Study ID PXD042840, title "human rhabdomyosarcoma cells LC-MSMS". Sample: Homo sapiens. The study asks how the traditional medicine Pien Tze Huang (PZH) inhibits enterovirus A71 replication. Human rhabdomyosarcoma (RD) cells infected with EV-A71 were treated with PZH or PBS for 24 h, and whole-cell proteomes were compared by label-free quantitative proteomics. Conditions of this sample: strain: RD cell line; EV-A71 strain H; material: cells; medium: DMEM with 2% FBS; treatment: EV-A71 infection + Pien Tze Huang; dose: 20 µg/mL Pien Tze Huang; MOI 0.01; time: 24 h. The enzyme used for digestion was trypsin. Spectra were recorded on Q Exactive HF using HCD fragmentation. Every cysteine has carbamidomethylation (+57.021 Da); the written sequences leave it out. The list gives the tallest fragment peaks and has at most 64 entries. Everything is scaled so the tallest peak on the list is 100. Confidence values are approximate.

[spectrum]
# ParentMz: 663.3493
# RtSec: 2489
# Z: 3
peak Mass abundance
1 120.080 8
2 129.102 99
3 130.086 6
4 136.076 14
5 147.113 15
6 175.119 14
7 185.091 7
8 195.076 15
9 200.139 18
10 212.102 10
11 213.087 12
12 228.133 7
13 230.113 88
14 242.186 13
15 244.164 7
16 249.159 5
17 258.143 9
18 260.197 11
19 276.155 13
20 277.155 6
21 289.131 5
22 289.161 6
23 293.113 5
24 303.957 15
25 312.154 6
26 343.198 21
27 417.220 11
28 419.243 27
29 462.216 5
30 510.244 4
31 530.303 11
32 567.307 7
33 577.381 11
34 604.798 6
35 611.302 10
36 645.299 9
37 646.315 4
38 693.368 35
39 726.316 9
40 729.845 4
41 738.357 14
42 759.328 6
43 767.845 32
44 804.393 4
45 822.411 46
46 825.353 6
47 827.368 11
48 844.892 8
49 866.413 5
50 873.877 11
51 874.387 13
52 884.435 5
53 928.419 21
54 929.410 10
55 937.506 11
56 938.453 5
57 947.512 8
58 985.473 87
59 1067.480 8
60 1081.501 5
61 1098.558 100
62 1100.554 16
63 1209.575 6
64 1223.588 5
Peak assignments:
175.119: y1 +R
510.244: y4 +GFM
611.302: y5 +T
726.316: y6 +D
827.368: y7 +T
928.419: y8 +T
577.381: b5
947.512: b9
289.131: y2-17
120.080: imm. F
Leading candidate: KHLVVPGDTITTDTGFMR
Chance of being right: 90%
Mods: none; Monoisotopic mass: 1987.0197 Da; Precursor mass error: +3.2 ppm; Explained intensity: 10%; Backbone bonds with an ion: 8 of 17; From protein: Exosome complex component RRP4 (EXOSC2, Q13868); Residues: 24-41; Protein's organism: Homo sapiens; Precursor neutral mass: 1987.026 Da; Order taken from the database: K1-V5, P6-T9, G15-M17
Likely interfering peptide: TQLYEYLQNR (2+, m/z 664.34): b2 230.113, y2 289.161, b3 343.198, y3 417.220, y4 530.303, y5 693.368, y6 822.411, y7 985.473, y8 1098.558